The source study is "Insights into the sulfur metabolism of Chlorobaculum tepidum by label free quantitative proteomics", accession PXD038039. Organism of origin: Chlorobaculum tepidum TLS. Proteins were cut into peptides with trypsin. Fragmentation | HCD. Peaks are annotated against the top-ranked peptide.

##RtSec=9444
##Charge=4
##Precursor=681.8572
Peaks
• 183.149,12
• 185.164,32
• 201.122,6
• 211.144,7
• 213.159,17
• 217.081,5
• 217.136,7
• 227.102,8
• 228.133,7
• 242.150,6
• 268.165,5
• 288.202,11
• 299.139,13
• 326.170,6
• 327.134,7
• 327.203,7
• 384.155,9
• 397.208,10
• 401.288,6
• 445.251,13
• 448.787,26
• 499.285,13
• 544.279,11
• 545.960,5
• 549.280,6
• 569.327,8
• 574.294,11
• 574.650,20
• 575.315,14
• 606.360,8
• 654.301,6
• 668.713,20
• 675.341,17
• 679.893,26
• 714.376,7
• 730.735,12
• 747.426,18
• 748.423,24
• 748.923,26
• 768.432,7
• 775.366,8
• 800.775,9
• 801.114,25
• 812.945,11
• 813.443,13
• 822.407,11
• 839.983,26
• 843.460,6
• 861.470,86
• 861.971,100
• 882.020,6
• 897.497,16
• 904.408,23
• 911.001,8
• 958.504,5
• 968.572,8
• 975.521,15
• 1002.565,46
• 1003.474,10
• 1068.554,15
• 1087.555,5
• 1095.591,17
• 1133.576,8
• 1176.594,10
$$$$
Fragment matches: {"288.202": "y2 +LR", "401.288": "y3 +I", "968.572": "y8", "606.360": "y10^2 +SR", "679.893": "y11^2 +F", "748.423": "y12^2 +H", "499.285": "y12^3", "812.945": "y13^2 +E", "861.470": "y14^2 +P", "574.650": "y14^3", "911.001": "y15^2 +V", "975.521": "y16^2 +E", "1068.554": "y18^2 +GE", "1176.594": "y20^2 +SE", "775.366": "b7", "904.408": "b8 +E", "1003.474": "b9 +V", "326.170": "EVP internal", "748.923": "y12^2 13C", "813.443": "y13^2 13C", "861.971": "y14^2 13C"}
Candidate peptides:
* KMLSEGEEVPEHFSRPEVLEILR [secure, 99%]
Formula: C120H194N32O38S
Theoretical neutral mass: 2723.3953 Da
Intensity explained: 46%
Observed mass: 2723.400 Da
Order not fixed by the main ion series: K1-L3, S4-E5, G6-E7, S14-R15, P16-E20, L22-R23